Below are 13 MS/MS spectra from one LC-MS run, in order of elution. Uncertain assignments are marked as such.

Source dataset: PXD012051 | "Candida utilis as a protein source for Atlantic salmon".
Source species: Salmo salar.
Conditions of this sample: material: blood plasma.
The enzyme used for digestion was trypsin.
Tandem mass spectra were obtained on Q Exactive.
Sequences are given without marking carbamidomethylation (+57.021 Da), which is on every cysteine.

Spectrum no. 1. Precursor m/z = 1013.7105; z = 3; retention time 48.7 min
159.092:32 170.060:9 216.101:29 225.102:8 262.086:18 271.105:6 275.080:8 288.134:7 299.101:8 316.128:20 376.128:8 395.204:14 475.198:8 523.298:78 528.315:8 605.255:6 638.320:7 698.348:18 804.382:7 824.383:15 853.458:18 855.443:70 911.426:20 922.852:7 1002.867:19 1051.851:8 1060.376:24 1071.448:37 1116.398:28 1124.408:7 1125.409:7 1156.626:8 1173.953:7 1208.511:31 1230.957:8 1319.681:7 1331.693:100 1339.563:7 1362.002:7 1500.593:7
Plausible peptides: {"WETCN[Deamidated]VQDCSEECMHCSGEDYRGK via the M+1 peak": "favoured, 75%", "WETCNVQDCSEECMHCSGEDYRGK via the M+2 peak": "outside chance, 15%"}
The extra dalton could be deamidation or an isotope peak.
Peak annotations for the leading candidate:
159.09 → imm. W
262.09 → TC internal
288.13 → a2
316.13 → b2
523.30 → y4
638.32 → y5
824.38 → y7
911.43 → y8
922.85 → y15++
1002.87 → y16++
1051.85 → y17-NH3++
1060.38 → y17++
1071.45 → y9
1124.41 → y18++
1173.95 → y19++
1208.51 → y10
1339.56 → y11
1362.00 → y22++

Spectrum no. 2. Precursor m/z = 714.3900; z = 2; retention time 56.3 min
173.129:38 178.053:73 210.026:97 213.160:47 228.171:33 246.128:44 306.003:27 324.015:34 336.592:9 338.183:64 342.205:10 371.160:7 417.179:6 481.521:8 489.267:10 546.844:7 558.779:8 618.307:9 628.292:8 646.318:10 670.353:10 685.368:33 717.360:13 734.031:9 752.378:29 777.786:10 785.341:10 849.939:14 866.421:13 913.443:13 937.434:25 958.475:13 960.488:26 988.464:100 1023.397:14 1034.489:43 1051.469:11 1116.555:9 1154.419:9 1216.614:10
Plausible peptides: {"LVVKPGTDEGVEGK": "favoured, 80%"}
Peak annotations:
213.16 → b2
489.27 → y5
558.78 → y11++
618.31 → y6
988.46 → y10
1116.56 → y11

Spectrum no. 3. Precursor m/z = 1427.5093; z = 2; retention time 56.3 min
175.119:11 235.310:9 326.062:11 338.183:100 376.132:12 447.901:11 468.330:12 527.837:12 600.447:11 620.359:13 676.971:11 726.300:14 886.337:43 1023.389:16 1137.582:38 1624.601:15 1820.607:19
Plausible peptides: {"WETCNVQDCSEECMHCSGEDYR via the M+2 peak": "uncertain, 55%"}
Peak annotations:
175.12 → y1
338.18 → y2
726.30 → y6
886.34 → y7
1023.39 → y8

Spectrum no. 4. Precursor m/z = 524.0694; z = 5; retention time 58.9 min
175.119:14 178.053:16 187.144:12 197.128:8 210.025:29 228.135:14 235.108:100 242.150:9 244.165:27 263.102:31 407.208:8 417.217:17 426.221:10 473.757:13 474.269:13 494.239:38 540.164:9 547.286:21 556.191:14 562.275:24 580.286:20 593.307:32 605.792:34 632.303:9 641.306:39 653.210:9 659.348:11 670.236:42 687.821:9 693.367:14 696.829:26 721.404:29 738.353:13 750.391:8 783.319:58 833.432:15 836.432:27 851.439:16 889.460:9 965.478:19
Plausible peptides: {"HKGDAAIGTLELQASGTEDKVSMTR via the M+1 peak": "secure, 98%"}
Peak annotations:
175.12 → y1
242.15 → LQ internal
407.21 → y3
417.22 → b9-H2O++
426.22 → b9++
473.76 → b10-H2O++
494.24 → y4
547.29 → b11++
562.28 → y10++
580.29 → b6
593.31 → y5
605.79 → y11++
632.30 → b19+++
641.31 → y12++
659.35 → b13-NH3++
693.37 → b7
696.83 → y13-NH3++
721.40 → y6
750.39 → b8
833.43 → b9-H2O
836.43 → y7
851.44 → b9
965.48 → y8

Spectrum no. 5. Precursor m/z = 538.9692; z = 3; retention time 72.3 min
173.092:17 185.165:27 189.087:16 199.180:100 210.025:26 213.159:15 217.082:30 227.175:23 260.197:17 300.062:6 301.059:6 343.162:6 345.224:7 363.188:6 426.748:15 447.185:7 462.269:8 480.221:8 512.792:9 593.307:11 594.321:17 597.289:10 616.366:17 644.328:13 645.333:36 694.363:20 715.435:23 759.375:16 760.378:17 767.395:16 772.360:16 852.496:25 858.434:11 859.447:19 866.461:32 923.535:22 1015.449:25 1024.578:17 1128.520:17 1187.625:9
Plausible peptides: {"IIAEYTAHVNELIK via the M+1 peak": "secure, 99%"}
Peak annotations:
173.09 → TA internal
199.18 → a2
227.18 → b2
260.20 → y2
343.16 → VNE internal
426.75 → y7++
462.27 → y8++
480.22 → HVNE internal
512.79 → y9++
594.32 → y10++
616.37 → y5
694.36 → y12++
715.44 → y6
852.50 → y7
923.54 → y8
1024.58 → y9

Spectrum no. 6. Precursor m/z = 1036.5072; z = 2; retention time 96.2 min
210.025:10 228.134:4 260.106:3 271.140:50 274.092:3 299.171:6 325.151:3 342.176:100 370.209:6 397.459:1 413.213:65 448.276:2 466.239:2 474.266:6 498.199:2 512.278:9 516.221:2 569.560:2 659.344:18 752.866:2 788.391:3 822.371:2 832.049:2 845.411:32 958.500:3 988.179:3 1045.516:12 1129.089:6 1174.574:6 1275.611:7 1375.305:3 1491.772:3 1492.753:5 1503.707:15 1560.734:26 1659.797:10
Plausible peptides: {"[Carbamyl]-VQAAVGPMTESLGEGQGQAAK": "probable, 90%"}
Peak annotations:
228.13 → AVG internal
271.14 → b2
299.17 → AAVG internal
325.15 → b3-NH3
342.18 → b3
370.21 → QAAV internal
413.21 → b4
474.27 → y5
512.28 → b5
659.34 → y7
788.39 → y8
845.41 → y9
958.50 → y10
1045.52 → y11
1174.57 → y12
1275.61 → y13
1503.71 → y15
1560.73 → y16
1659.80 → y17

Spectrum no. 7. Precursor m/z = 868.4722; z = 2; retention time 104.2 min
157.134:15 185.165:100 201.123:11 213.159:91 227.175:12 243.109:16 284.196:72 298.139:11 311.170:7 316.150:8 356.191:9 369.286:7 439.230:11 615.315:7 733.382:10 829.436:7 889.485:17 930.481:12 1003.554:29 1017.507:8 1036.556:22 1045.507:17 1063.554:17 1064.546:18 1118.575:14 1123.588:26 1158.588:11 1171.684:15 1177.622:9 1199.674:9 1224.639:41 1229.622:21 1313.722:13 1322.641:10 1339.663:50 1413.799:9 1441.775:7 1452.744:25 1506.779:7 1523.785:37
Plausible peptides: {"VIALDTSFRPVNQLY": "secure, 99%"}
Peak annotations:
185.17 → a2
213.16 → b2
243.11 → NQ internal
284.20 → b3
311.17 → PVN internal
356.19 → NQL internal
439.23 → PVNQ internal
733.38 → y6
889.49 → y7
1003.55 → b9
1036.56 → y8
1123.59 → y9
1171.68 → a11
1199.67 → b11
1224.64 → y10
1313.72 → b12
1322.64 → y11-NH3
1339.66 → y11
1441.78 → b13
1452.74 → y12
1523.79 → y13

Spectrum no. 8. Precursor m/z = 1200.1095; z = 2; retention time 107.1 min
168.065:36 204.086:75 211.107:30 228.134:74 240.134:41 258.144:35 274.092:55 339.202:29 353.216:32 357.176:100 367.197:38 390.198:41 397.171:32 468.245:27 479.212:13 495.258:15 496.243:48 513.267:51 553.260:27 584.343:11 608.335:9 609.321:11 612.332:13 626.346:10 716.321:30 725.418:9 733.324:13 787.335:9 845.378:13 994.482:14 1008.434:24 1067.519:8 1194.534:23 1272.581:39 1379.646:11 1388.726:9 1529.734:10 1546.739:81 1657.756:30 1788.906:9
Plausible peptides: {"VQEVGVLQPAAISVYEYYN[Deamidated]QK": "uncertain, 55%", "VQEVGVLQPAAISVYEYYNQ[Deamidated]K": "uncertain, 45%"}
Too few site-determining ions to place the modification firmly.
Peak annotations for the leading candidate:
211.11 → b2-NH3
228.13 → b2
240.13 → PAA internal
258.14 → y2-NH3
339.20 → LQP internal
353.22 → PAAI internal
357.18 → b3
390.20 → y3
479.21 → SVYE internal
495.26 → b5-H2O
496.24 → b5-NH3
513.27 → b5
553.26 → y4
584.34 → a6
612.33 → b6
716.32 → y5
725.42 → b7
1008.43 → y7
1194.53 → y9
1546.74 → y13

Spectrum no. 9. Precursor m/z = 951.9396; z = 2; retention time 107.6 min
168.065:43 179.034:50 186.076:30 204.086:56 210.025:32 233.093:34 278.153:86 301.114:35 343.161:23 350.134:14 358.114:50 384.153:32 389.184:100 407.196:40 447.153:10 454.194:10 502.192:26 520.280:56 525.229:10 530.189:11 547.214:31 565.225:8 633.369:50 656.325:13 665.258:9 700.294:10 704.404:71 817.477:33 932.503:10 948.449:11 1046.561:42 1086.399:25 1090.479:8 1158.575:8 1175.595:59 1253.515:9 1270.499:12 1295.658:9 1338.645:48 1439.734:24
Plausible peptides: {"YN[Deamidated]ANTYENDIALIEMK": "secure, 98%"}
Peak annotations:
278.15 → y2
301.11 → N[Deamidated]AN internal
343.16 → NDI internal
350.13 → b3
389.18 → y3-H2O
407.20 → y3
447.15 → b4-NH3
520.28 → y4
547.21 → b5-H2O
565.23 → b5
633.37 → y5
704.40 → y6
817.48 → y7
932.50 → y8
1046.56 → y9
1086.40 → b9
1158.58 → y10-NH3
1175.60 → y10
1253.52 → b11-NH3
1270.50 → b11
1338.65 → y11
1439.73 → y12

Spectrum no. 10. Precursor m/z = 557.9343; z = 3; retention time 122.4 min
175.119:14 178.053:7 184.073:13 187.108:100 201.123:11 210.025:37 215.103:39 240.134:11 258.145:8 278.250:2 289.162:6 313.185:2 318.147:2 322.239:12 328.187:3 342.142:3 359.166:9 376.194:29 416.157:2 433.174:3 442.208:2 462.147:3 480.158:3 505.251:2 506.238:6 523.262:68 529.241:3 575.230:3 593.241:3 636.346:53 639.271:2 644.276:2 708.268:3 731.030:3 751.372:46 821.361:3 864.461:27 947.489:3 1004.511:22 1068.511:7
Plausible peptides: {"DVLSGMGM[Oxidation]LDIFSNR via the M+1 peak": "probable, 95%"}
Peak annotations:
175.12 → y1
187.11 → a2
201.12 → LS internal
215.10 → b2
240.13 → LSG-H2O internal
258.15 → LSG internal
289.16 → y2
318.15 → GM[Oxidation]L internal
328.19 → b3
359.17 → y3-NH3
376.19 → y3
433.17 → GM[Oxidation]LD internal
505.25 → y4-H2O
506.24 → y4-NH3
523.26 → y4
636.35 → y5
751.37 → y6
864.46 → y7
947.49 → y8-CH4SO
1004.51 → y9-CH4SO
1068.51 → y9

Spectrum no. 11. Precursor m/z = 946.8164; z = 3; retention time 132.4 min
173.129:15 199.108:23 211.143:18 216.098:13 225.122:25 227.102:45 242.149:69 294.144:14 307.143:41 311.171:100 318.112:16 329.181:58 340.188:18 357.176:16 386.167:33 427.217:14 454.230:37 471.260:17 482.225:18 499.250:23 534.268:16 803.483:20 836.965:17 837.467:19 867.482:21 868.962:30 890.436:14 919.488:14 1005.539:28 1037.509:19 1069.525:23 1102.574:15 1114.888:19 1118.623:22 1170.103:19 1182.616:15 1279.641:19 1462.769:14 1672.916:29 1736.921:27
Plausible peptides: {"AAENIAAMDLTPITDKLSDSVM[Oxidation]FVLR via the M+1 peak": "probable, 90%"}
Peak annotations:
318.11 → AMD internal
357.18 → ENI internal
386.17 → b4
427.22 → DLTP internal
482.23 → b5-NH3
499.25 → b5
836.97 → y15-CH4SO++
837.47 → y15-CH4SO++ M+1
867.48 → y7
868.96 → y15++
919.49 → y16++
1005.54 → y9-CH4SO
1069.53 → y9
1118.62 → y10-CH4SO
1170.10 → y21++
1182.62 → y10
1672.92 → y15-CH4SO
1736.92 → y15

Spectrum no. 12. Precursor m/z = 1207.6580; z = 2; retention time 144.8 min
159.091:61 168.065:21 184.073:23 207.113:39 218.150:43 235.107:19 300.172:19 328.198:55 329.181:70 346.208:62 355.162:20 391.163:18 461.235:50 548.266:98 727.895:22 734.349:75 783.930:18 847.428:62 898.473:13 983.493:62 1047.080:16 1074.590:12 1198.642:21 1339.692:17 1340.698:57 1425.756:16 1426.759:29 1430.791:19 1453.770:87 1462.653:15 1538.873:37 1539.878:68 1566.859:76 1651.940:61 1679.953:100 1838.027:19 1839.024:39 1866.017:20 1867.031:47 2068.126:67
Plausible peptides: {"SFSSFSALRPFLIILWSDQAK via the M+1 peak": "secure, 99%"}
Peak annotations:
159.09 → imm. W
207.11 → a2
218.15 → y2
235.11 → b2
300.17 → LW internal
328.20 → y3-H2O
329.18 → y3-NH3
346.21 → y3
391.16 → b4-H2O
461.24 → y4
548.27 → y5
734.35 → y6
783.93 → b14++
847.43 → y7
983.49 → b9
1198.64 → precursor-NH3++
1340.70 → b12
1430.79 → y12
1453.77 → b13
1538.87 → a14
1539.88 → a14 M+1
1566.86 → b14
1679.95 → b15
1838.03 → a16
1839.02 → a16 M+1
1866.02 → b16
1867.03 → b16 M+1

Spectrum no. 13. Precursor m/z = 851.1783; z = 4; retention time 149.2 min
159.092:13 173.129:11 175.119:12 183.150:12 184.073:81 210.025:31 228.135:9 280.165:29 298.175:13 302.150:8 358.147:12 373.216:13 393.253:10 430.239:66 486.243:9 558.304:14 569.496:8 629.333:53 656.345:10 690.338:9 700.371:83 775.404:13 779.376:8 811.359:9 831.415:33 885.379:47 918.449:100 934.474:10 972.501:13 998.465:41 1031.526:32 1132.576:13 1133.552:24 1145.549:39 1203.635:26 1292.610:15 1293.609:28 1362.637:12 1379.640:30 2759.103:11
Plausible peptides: {"IAGYHDNNIFFSPLSISTAFATLSMAAQGPTR via the M+3 peak": "secure, 99%"}
Peak annotations:
175.12 → y1
228.14 → NI internal
280.17 → SPL-H2O internal
298.18 → SPL internal
373.22 → y3
430.24 → y4
558.30 → y5
629.33 → y6
700.37 → y7
831.42 → y8
885.38 → b8
918.45 → y9
998.47 → b9
1031.53 → y10
1132.58 → y11
1145.55 → b10
1203.64 → y12
1292.61 → b11
1293.61 → b11 M+1
1362.64 → b12-NH3
1379.64 → b12